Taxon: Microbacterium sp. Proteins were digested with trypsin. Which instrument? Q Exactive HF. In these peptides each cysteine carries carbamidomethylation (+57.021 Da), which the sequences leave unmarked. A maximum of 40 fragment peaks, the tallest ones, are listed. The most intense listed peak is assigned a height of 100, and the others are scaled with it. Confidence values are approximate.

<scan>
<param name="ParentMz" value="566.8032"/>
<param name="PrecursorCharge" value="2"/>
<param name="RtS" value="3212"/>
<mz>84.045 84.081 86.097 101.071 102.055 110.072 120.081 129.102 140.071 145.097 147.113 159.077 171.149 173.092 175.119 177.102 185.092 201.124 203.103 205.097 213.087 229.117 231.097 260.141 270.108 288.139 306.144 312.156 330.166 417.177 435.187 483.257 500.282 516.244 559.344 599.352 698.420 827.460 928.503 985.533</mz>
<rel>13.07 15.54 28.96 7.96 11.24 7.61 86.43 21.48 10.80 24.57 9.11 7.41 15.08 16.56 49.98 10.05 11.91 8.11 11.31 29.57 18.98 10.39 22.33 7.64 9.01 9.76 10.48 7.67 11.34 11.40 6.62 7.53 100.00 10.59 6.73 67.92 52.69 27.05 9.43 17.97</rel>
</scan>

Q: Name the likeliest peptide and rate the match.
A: FGTEVVPLDR
Confidence: 0.99

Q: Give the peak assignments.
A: immonium E-18 (84.045), immonium L/I (86.097), immonium E (102.055), immonium F (120.081), GT internal (159.077), y1 (175.119), a2 (177.102), EV-28 internal (201.124), TE-28 internal (203.103), b2 (205.097), TE-18 internal (213.087), EV internal (229.117), TE internal (231.097), b3 (306.144), TEV-18 internal (312.156), TEV internal (330.166), b4-18 (417.177), b4 (435.187), y4-17 (483.257), y4 (500.282), b5-18 (516.244), y5 (599.352), y6 (698.420), y7 (827.460), y8 (928.503), y9 (985.533)

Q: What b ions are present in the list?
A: b2, b3 and b4.

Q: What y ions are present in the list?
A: y1, y4, y5, y6, y7, y8 and y9.

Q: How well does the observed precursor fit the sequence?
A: Expected m/z 566.8035; deviation -0.5 ppm.